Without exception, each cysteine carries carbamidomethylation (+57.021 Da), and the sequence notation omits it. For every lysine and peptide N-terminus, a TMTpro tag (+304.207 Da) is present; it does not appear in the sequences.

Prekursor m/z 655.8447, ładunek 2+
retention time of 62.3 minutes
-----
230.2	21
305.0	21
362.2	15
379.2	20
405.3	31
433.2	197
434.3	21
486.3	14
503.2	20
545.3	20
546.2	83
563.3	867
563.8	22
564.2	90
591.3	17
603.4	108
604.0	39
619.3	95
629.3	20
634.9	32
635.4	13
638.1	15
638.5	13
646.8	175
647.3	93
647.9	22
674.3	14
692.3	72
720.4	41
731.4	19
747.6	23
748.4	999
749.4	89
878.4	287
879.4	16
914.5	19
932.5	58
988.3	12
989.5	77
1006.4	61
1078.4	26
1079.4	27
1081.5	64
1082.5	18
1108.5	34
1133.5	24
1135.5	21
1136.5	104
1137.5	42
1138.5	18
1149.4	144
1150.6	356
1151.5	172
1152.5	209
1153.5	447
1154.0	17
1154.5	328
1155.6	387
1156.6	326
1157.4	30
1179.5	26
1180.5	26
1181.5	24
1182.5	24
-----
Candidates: {"QWEPSGFR": "99%"}
Modifications: only the fixed ones
Calculated mass: 1309.6740 Da
Error: +0.7 ppm
Explained intensity: 50%
Backbone bonds with an ion: 6 of 7
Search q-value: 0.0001
From protein: Putative secreted protein (KY5_2480, A0A291Q7H2)
Protein positions: 124-131
Measured neutral mass: 1309.675 Da
Order not shown by the fragments: P4-S5
Explained peaks: 748.4: b3, 563.3: y5, 878.4: y7, 433.2: b1, 646.8: precursor-H2O^2, 1136.5: b7, 619.3: b2, 749.4: b3 13C, 546.2: y5-NH3, 989.5: b6, 692.3: y6, 932.5: b5, 1137.5: b7 13C, 720.4: a3, 1108.5: a7, 405.3: a1, 305.0: y2-NH3, 434.3: b1 13C, 379.2: y3, 545.3: y5-H2O, 914.5: b5-H2O, 591.3: a2, 879.4: y7 13C, 674.3: y6-H2O

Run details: The origin of the sample is Streptomyces formicae. Experimental condition: material: whole-cell biomass; medium: SFM agar; time: 5 days growth. Proteolysis was carried out with trypsin. Note that the data were acquired on Orbitrap Eclipse with CID fragmentation. Fragment tolerance: 0.5 m/z.